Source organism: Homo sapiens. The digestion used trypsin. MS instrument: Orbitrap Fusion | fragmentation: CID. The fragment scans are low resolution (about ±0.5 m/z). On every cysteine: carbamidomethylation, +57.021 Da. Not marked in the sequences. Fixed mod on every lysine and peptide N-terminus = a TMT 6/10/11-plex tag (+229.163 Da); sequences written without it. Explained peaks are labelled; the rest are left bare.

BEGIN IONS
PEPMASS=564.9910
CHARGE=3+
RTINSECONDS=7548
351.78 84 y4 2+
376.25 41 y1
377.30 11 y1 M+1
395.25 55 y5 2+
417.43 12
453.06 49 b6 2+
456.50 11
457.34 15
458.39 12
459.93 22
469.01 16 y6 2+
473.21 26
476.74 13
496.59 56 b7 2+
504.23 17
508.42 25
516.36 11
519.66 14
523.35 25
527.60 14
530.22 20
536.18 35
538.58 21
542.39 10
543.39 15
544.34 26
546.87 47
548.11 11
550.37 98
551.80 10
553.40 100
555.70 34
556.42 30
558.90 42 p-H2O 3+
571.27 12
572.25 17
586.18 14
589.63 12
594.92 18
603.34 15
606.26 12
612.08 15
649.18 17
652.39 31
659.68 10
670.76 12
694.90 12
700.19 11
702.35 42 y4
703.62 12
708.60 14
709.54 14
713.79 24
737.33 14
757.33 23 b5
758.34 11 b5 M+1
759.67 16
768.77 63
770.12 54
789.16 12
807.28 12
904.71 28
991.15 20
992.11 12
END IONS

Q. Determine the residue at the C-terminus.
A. Lysine, written K.

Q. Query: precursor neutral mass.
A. 1691.951 Da, calculated as (m/z − 1.00728) × 3.

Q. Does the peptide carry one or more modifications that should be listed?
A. No, there is none to report.

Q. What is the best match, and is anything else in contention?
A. ITAEIFSPNDK, 0.95

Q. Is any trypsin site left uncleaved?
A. Zero missed sites.

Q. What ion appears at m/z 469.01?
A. At m/z 469.01: y6 2+, corresponding to the last 6 residues (FSPNDK), charge 2+.

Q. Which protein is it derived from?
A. Oxysterol-binding protein-related protein 9 (OSBPL9, Q96SU4), residues 605 to 615.

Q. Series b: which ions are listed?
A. b5, b6 and b7.